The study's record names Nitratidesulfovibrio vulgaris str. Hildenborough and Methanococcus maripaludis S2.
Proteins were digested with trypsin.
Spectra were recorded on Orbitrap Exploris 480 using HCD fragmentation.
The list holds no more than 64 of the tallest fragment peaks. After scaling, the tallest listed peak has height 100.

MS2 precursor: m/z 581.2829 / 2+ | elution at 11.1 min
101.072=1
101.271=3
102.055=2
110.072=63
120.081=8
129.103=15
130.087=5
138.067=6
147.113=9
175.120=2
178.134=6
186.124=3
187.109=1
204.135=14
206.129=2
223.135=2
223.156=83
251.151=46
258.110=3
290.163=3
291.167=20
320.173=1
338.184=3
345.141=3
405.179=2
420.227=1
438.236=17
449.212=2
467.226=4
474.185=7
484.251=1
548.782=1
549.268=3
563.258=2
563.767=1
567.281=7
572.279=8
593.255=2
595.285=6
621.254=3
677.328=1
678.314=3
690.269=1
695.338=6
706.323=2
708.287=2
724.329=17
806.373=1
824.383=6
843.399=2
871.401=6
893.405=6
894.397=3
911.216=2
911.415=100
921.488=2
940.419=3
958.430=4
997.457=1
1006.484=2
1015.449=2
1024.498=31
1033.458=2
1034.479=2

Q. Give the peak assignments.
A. 147.11 -> y_1 +K | 204.14 -> y_2 +G | 291.17 -> y_3 +S | 438.24 -> y_4 +F | 567.28 -> y_5 +E | 695.34 -> y_6 +Q | 824.38 -> y_7 +E | 911.42 -> y_8 +S | 1024.50 -> y_9 +I | 251.15 -> b_2 +HI | 338.18 -> b_3 +S | 467.23 -> b_4 +E | 595.29 -> b_5 +Q | 724.33 -> b_6 +E | 871.40 -> b_7 +F | 958.43 -> b_8 +S | 1015.45 -> b_9 +G | 129.10 -> y_1-H2O | 130.09 -> y_1-NH3 | 186.12 -> y_2-H2O | 187.11 -> y_2-NH3 | 420.23 -> y_4-H2O | 549.27 -> y_5-H2O | 677.33 -> y_6-H2O | 678.31 -> y_6-NH3 | 806.37 -> y_7-H2O | 893.41 -> y_8-H2O | 1006.48 -> y_9-H2O | 320.17 -> b_3-H2O | 449.21 -> b_4-H2O | 706.32 -> b_6-H2O | 940.42 -> b_8-H2O | 223.16 -> a_2 | 843.40 -> a_7 | 572.28 -> prec-H2O++ | 258.11 -> int. EQ | 345.14 -> int. SEQ | 405.18 -> int. QEF | 474.19 -> int. SEQE | 101.07 -> Q immonium | 102.06 -> E immonium | 110.07 -> H immonium | 120.08 -> F immonium

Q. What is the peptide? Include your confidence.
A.
* HISEQEFSGK - 99%

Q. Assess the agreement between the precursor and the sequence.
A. We calculate m/z 581.2804, so the error is +4.3 ppm.

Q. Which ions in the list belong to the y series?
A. y1, y2, y3, y4, y5, y6, y7, y8 and y9.